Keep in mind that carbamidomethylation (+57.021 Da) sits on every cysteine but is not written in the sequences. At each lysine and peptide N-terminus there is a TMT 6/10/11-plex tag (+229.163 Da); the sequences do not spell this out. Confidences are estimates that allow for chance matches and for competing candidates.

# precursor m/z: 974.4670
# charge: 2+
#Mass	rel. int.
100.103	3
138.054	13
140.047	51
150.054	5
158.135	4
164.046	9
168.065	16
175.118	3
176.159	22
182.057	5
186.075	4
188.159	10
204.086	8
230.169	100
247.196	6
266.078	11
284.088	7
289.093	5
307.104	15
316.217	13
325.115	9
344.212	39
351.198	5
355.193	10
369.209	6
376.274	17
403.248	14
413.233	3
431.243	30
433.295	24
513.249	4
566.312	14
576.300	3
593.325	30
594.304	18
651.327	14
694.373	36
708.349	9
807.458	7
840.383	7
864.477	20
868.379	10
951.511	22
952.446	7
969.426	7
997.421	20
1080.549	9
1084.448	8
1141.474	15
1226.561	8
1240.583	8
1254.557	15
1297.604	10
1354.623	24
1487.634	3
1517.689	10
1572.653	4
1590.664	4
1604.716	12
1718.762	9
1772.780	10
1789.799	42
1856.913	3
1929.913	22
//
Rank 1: NSYGGCESGLTCGK 0.99
Modified residues: only the fixed ones; Molecular formula: C74[13C]8H132N20[15N]2O28S2; Monoisotopic mass: 1946.9232 Da; Precursor mass error: -1.9 ppm; Matched intensity: 64%; Cleavages seen: 13 of 13; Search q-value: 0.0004; Protein's organism: Nematostella vectensis; Precursor neutral mass: 1946.919 Da
Assignments: 230.169 [intact tag], 316.217 [a1+], 344.212 [b1+], 376.274 [y1+], 403.248 [a2+], 413.233 [b2-H2O+], 431.243 [b2+], 433.295 [y2+], 566.312 [a3+], 576.300 [b3-H2O+], 593.325 [y3+], 594.304 [b3+], 651.327 [b4+], 694.373 [y4+], 708.349 [b5+], 807.458 [y5+], 840.383 [a6+], 864.477 [y6+], 868.379 [b6+], 951.511 [y7+], 969.426 [a7+], 997.421 [b7+], 1080.549 [y8+], 1084.448 [b8+], 1141.474 [b9+], 1226.561 [a10+], 1240.583 [y9+], 1254.557 [b10+], 1297.604 [y10+], 1354.623 [y11+], 1517.689 [y12+], 1572.653 [b13+], 1604.716 [y13+]

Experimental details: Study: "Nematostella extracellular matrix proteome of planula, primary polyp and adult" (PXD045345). Sample species: Nematostella vectensis. Recorded for this sample: material: decellularized mesoglea (extracellular matrix). Proteolysis was carried out with trypsin. Run on Q Exactive.